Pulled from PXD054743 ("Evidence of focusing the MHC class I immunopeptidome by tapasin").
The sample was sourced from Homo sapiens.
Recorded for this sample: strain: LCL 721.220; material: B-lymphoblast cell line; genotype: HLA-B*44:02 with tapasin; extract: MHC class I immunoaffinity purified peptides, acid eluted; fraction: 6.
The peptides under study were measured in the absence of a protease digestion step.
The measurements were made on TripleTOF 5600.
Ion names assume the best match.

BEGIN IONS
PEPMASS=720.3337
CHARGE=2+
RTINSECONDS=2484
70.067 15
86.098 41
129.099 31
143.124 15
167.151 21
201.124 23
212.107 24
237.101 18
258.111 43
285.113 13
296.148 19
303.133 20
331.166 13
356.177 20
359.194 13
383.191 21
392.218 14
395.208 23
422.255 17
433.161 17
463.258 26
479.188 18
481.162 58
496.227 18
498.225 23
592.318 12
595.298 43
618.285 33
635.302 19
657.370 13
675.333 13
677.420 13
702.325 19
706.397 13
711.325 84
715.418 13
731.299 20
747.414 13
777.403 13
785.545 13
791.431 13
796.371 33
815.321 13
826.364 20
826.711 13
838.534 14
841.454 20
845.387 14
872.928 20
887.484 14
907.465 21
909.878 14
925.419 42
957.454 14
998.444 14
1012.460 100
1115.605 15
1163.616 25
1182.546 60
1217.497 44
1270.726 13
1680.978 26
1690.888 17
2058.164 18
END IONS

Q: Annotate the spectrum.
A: 86.098 imm. L/I | 258.111 b2 | 498.225 b5-NH3 | 595.298 y4 | 618.285 b11(2+) | 711.325 precursor-H2O(2+) | 796.371 y6 | 925.419 y7 | 1012.460 y8 | 1182.546 y10

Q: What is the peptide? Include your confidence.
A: QEGLSENSAYRW (confident, 99%)

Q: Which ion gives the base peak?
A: Assignment for m/z 1012.460: y8, i.e. the last 8 residues (SENSAYRW), charge 1+.

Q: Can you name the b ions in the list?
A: b2 and b11.